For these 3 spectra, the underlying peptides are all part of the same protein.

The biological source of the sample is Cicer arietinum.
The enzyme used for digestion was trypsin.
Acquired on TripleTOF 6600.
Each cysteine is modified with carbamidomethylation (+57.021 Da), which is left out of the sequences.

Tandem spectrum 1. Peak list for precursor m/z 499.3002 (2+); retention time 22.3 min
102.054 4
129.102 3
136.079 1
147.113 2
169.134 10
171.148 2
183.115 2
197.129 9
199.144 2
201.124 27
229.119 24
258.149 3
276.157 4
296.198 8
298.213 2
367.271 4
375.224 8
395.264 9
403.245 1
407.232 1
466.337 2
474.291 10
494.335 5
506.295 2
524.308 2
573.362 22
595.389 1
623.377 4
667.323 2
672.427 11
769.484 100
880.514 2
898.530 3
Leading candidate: VEPVVVVEK 99%
Matched peaks:
y1 +K 147.113
y2 +E 276.157
y3 +V 375.224
y4 +V 474.291
y5 +V 573.362
y6 +V 672.427
y7 +P 769.484
y8 +E 898.530
b2 +VE 229.119
b5 +PVV 524.308
b6 +V 623.377
y1-18 129.102
y8-18 880.514
b4-18 407.232
b5-18 506.295
a2 201.124
int. PV-28 169.134
int. VV-28 171.148
int. PV 197.129
int. VV 199.144
int. PVV 296.198
int. VVV 298.213
int. PVVV 395.264
int. PVVVV 494.335
imm. E 102.054

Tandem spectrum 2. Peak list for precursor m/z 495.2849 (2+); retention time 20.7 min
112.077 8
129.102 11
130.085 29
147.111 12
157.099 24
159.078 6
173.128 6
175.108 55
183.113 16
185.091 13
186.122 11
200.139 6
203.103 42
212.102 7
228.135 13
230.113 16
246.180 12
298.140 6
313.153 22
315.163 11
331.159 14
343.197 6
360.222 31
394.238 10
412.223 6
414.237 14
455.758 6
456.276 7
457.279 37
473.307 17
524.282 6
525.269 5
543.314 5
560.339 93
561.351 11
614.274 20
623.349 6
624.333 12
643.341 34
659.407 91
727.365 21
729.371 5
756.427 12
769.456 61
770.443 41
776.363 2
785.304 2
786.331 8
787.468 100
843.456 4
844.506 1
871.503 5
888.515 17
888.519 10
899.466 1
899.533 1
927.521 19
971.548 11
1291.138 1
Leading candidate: TTQVSLNVK 99%
Matched peaks:
y1 +K 147.111
y2 +V 246.180
y3 +N 360.222
y4 +L 473.307
y5 +S 560.339
y6 +V 659.407
y7 +Q 787.468
y7(2+) 394.238
y8 +T 888.515
b2 +TT 203.103
b3 +Q 331.159
b8 843.456
y1-18 129.102
y1-17 130.085
y3-17 343.197
y4-17 456.276
y5-17 543.314
y7-18 769.456
y7-17 770.443
b2-18 185.091
b3-18 313.153
b4-18 412.223
b7-17 727.365
a2 175.108
int. QV-28 200.139
int. TQ-18 212.102
int. QV 228.135
int. TQ 230.113
int. QVS 315.163
int. VSLN 414.237

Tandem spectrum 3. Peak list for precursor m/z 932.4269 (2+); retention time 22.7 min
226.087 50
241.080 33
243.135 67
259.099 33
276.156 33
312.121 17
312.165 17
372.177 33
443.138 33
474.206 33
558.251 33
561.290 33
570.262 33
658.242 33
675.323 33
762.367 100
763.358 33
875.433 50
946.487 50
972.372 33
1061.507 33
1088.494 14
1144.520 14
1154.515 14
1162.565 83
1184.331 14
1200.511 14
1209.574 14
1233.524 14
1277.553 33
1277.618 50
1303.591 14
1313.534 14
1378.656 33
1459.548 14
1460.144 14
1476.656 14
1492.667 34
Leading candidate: LEENTDTDALSNGVEEK 99%
Matched peaks:
y2 +EK 276.156
y5 +GVE 561.290
y6 +N 675.323
y7 +S 762.367
y8 +L 875.433
y9 +A 946.487
y10 +D 1061.507
y11 +T 1162.565
y13 +TD 1378.656
y14 +N 1492.667
b2 +LE 243.135
b3 +E 372.177
b9-17 972.372

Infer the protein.
Uncharacterized protein LOC101491024 (LOC101491024, A0A3Q7X8L0).

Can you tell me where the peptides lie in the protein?
VEPVVVVEK (116-124), LEENTDTDALSNGVEEK (439-455), TTQVSLNVK (515-523).

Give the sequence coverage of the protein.
5% of the protein: 35 of 761 residues.